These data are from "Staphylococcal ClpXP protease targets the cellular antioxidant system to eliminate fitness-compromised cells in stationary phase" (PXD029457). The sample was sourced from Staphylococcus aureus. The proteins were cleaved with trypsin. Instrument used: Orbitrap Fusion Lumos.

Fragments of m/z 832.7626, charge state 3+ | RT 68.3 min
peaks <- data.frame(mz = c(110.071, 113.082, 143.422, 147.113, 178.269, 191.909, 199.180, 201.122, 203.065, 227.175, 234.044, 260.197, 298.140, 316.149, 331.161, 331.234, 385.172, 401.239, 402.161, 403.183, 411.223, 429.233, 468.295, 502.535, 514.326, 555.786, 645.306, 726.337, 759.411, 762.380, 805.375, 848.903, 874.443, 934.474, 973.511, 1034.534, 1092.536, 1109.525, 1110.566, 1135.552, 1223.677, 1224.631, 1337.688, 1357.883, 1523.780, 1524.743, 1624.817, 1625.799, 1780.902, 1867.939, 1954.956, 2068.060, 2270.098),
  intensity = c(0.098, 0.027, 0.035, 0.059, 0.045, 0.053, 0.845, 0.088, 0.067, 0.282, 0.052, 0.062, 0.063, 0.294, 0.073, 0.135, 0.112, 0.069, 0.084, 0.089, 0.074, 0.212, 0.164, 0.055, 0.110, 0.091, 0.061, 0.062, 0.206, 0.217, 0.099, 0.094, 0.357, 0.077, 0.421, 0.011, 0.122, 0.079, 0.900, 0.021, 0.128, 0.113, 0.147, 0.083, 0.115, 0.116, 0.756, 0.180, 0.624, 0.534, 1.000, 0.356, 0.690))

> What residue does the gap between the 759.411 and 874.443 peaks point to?
The spacing of 115.032 matches aspartate (D), whose residue mass is 115.027.

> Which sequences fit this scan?
LLSDLSSGVTGENIHVDSGFHAIK 99%

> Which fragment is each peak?
| m/z | ion |
|---|---|
| 1954.956 | y19 |
| 1110.566 | y10 |
| 199.180 | a2 |
| 1624.817 | y15 |
| 2270.098 | y22 |
| 1780.902 | y17 |
| 1867.939 | y18 |
| 973.511 | b10 |
| 874.443 | y8 |
| 2068.060 | y20 |
| 316.149 | internal-LSD |
| 227.175 | b2 |
| 762.380 | b15^2+ |
| 429.233 | b4 |
| 759.411 | y7 |
| 468.295 | y4 |
| 1337.688 | y12 |
| 331.234 | y3 |
| 1223.677 | y11 |
| 1523.780 | b15 |
| 110.071 | imm(H) |
| 555.786 | y10^2+ |
| 403.183 | internal-SDLS |
| 201.122 | internal-LS |
| 402.161 | internal-TGEN |
| 934.474 | y18^2+ |
| 411.223 | b4-H2O |
| 331.161 | internal-SSGV |
| 401.239 | a4 |
| 203.065 | internal-SD |
| 298.140 | internal-LSD-H2O |
| 260.197 | y2 |
| 147.113 | y1 |
| 1135.552 | y22^2+ |
| 1034.534 | y20^2+ |

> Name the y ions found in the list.
y1, y2, y3, y4, y7, y8, y10, y11, y12, y15, y17, y18, y19, y20 and y22.

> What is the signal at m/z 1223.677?
Peak m/z 1223.677 -> y11: the last 11 residues (IHVDSGFHAIK), charge 1+.

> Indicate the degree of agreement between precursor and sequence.
From the calculated m/z, 832.7625, an error of +0.1 ppm follows.